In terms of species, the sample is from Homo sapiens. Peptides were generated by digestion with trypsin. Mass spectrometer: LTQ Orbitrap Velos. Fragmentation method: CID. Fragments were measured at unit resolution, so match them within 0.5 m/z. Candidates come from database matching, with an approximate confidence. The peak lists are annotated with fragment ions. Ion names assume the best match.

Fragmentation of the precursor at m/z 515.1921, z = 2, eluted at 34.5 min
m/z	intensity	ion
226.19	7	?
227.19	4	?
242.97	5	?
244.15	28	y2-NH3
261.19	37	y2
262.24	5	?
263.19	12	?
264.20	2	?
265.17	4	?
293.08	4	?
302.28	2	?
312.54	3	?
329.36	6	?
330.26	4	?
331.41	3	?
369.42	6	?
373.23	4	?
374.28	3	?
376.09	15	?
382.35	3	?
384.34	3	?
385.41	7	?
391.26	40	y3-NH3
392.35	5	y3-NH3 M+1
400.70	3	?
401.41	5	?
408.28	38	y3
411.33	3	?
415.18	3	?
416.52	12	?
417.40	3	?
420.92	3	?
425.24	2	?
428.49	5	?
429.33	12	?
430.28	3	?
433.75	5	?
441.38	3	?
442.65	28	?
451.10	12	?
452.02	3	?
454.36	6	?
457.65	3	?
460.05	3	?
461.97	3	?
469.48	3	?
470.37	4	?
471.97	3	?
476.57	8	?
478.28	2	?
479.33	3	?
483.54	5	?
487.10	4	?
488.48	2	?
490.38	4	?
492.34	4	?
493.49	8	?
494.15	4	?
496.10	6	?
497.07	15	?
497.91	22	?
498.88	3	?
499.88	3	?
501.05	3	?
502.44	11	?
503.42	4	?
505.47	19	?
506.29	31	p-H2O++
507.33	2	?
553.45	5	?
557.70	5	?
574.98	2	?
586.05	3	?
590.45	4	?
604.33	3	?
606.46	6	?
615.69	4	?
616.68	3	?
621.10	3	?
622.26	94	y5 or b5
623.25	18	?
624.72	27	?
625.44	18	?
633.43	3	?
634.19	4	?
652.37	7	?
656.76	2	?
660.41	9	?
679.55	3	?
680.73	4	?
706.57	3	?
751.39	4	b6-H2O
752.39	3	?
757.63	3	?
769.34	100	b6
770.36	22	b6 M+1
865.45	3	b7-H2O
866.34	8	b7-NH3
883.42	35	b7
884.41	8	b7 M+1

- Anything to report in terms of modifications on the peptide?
  Yes, record carbamidomethylation on C1 and carbamidomethylation on C2.

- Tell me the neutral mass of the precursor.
  Computed: 1028.370 Da. Method: (m/z − 1.00728) × 2.

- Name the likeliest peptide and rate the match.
  C[Carbamidomethyl]C[Carbamidomethyl]SDVFNQ (prob. 95%)

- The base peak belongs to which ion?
  You are looking at b6 at m/z 769.34, which corresponds to the first 6 residues (CCSDVF), charge 1+.